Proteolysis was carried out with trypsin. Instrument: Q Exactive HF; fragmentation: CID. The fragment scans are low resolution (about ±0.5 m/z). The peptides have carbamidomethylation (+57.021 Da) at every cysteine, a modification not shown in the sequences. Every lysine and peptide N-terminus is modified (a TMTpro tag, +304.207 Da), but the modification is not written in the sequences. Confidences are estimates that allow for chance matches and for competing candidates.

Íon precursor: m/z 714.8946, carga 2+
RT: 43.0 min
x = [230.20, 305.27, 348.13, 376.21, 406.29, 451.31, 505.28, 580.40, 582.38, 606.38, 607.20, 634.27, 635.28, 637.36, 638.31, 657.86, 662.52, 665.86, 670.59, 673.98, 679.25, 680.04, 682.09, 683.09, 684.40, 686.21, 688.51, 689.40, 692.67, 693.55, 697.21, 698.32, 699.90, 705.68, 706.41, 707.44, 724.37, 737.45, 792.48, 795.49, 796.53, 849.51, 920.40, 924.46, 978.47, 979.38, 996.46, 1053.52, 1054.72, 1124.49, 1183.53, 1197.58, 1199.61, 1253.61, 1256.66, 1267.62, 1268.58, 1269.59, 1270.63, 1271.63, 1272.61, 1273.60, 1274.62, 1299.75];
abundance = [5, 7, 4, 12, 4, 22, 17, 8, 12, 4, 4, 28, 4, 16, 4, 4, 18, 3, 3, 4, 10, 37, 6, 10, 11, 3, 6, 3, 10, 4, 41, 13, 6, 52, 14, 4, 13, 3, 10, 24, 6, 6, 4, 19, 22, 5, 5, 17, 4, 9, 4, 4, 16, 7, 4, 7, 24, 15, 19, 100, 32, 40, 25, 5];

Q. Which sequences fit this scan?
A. AEEASGEK - 99%

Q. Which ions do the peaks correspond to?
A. precursor-H2O++ (705.68), b3+ (634.27), y5+ (795.49), b7+ (978.47), y1+ (451.31), y6+ (924.46), y7+ (1053.52), b2+ (505.28), y3+ (637.36), y4+ (724.37), b1+ (376.21), b5+ (792.48), y2+ (580.40), b6+ (849.51), y5+ isotope (796.53), b7+ isotope (979.38), b3+ isotope (635.28), a3+ (606.38), y3+ isotope (638.31)